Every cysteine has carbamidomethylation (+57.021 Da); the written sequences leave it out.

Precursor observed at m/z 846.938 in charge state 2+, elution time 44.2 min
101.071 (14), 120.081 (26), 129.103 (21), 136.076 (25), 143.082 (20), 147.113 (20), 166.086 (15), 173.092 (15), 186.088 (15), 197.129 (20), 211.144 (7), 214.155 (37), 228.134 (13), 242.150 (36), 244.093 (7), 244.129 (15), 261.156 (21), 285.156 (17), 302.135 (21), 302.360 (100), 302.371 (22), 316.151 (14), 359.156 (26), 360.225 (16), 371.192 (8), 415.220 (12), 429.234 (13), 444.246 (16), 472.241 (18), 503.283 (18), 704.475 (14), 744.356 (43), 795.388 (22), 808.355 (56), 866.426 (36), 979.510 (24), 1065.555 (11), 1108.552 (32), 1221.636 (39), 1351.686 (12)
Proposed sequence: AATDIIEIAYEENIK (prob. 0.99)
Chemical formula: C75H121N17O27
Calculated monoisotopic mass: 1691.8618 Da
Matched intensity: 36%
Backbone bonds with an ion: 10 of 14
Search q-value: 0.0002
Precursor neutral mass: 1691.861 Da
Specificity: one end was not made by the enzyme
Assignments: 129.10 y1-H2O; 136.08 immonium Y; 143.08 b2; 147.11 y1; 244.13 b3; 359.16 b4; 444.25 a5; 472.24 b5; 503.28 y4; 795.39 y6; 866.43 y7; 979.51 y8; 1108.55 y9; 1221.64 y10

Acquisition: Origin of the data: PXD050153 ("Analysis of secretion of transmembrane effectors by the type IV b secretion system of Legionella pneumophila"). organism=Legionella pneumophila. The study asks how transmembrane-domain effectors of Legionella pneumophila are secreted by the type IVb (Dot/Icm) secretion system. Bacterial crude membranes were separated on a sucrose density gradient into 12 fractions, and fractions were analysed by in-gel digestion and LC-MS/MS to profile effector localisation. Some inner membrane samples were urea-extracted before analysis. The digestion used trypsin. The instrument in this experiment was Q Exactive; ions were fragmented by HCD.